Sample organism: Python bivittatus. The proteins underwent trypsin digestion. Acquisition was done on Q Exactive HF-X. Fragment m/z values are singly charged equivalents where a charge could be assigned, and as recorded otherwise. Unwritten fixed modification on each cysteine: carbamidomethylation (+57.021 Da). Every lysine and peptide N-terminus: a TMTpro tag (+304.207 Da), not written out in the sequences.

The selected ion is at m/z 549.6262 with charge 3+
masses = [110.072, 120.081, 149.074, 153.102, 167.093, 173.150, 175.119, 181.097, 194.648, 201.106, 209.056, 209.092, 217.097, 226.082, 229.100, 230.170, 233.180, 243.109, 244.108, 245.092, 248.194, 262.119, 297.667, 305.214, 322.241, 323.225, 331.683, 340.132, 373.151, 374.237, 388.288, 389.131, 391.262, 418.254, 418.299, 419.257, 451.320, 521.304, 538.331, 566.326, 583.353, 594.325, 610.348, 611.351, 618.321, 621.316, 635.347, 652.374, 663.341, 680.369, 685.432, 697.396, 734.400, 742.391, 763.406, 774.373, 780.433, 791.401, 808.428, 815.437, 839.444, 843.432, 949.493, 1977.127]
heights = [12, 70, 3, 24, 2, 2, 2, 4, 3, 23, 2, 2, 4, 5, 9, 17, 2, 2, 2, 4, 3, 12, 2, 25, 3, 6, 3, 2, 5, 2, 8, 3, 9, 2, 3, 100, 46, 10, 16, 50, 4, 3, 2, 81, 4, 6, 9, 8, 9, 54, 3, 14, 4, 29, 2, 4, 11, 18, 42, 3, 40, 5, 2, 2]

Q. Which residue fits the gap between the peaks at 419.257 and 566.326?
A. Gap 147.069: phenylalanine (F), residue mass 147.068.

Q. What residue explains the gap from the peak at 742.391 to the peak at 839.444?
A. Here the gap is 97.053, a match for proline (P) with its residue mass of 97.053.

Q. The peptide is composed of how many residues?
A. The peptide is 8 residues long.

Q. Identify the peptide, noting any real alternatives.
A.
- NFNQPMCK (high)

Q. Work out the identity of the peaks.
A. 120.081 -> Imm-F, 201.106 -> int. PM-CO, 229.100 -> int. PM, 243.109 -> int. NQ, 262.119 -> int. FN, 297.667 -> y2-NH3²⁺, 305.214 -> whole tag, 389.131 -> int. PMC, 391.262 -> a1, 419.257 -> b1, 451.320 -> y1, 538.331 -> a2, 566.326 -> b2, 594.325 -> y2-NH3, 611.351 -> y2, 652.374 -> a3, 663.341 -> b3-NH3, 680.369 -> b3, 742.391 -> y3, 780.433 -> a4, 791.401 -> b4-NH3, 808.428 -> b4, 839.444 -> y4

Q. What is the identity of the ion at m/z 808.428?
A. It is b4 at m/z 808.428: the first 4 residues (NFNQ), charge 1+.

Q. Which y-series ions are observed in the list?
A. y1, y2, y3 and y4.